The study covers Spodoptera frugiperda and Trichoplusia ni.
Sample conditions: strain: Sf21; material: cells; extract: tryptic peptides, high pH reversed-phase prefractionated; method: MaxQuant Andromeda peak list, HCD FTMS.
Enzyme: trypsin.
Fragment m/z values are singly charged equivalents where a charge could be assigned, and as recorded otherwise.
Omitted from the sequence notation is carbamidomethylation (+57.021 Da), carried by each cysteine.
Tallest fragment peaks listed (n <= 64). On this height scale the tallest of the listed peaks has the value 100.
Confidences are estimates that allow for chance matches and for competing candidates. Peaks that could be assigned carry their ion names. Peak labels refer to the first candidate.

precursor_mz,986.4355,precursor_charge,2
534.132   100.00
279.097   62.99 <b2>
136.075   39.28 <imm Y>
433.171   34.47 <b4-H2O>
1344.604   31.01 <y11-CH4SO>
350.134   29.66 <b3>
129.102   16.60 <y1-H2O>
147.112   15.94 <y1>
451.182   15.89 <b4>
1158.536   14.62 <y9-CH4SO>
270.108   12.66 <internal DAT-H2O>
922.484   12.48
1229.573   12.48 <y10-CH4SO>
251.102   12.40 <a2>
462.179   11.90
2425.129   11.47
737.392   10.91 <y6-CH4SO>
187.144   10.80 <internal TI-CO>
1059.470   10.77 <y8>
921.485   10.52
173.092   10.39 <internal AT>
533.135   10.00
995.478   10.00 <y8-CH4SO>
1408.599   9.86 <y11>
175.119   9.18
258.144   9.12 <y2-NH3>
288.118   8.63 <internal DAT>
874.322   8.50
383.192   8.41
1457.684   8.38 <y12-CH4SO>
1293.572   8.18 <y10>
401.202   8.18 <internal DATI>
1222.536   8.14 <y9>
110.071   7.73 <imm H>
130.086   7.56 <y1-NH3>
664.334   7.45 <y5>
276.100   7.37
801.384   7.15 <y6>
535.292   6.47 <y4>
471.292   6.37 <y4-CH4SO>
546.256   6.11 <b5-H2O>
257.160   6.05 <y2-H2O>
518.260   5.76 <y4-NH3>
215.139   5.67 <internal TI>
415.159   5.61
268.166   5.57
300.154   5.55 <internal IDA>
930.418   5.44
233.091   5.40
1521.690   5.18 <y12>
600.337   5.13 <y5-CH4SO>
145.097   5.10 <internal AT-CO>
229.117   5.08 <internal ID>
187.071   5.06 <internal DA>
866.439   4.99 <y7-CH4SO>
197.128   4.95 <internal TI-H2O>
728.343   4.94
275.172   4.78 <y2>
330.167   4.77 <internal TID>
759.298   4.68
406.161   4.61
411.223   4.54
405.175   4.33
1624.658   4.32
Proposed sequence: YDATIDAYEEHEM[Oxidation]LQK
P(correct): 0.99
PTMs: oxidation on M13
Elemental formula: C85H126N20O32S
Precursor mass error: -0.2 ppm
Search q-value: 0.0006
Order not shown by the fragments: Y1-D2, M13-L14